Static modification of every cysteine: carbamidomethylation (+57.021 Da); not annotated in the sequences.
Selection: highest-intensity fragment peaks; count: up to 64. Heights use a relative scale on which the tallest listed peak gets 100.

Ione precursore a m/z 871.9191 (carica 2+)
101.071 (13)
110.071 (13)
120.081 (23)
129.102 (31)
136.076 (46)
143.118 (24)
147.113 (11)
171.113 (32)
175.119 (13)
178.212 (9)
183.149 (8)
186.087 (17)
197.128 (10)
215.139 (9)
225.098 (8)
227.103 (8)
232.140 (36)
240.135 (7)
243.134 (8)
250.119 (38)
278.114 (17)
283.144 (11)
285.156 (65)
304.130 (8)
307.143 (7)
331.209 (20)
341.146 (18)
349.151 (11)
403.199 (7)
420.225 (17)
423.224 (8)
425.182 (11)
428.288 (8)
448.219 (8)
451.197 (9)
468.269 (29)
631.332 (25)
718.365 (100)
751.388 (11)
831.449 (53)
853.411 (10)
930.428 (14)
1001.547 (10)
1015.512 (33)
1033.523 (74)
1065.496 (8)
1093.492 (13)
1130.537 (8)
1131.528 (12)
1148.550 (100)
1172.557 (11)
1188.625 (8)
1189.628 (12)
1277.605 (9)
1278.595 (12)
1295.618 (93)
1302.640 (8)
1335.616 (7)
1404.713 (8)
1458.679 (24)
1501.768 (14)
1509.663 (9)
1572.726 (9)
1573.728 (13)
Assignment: unknown
Measured neutral mass: 1741.824 Da

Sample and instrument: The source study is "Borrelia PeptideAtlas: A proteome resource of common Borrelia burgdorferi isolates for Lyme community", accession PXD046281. Sample source (organism): Borreliella burgdorferi. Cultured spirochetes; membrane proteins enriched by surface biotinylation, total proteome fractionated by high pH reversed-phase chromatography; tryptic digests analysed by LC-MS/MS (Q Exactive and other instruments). Experimental condition: run type: fraction series; strain: B31-5A4; extract: total proteome, high pH reversed-phase fractionation; fraction: fraction 14.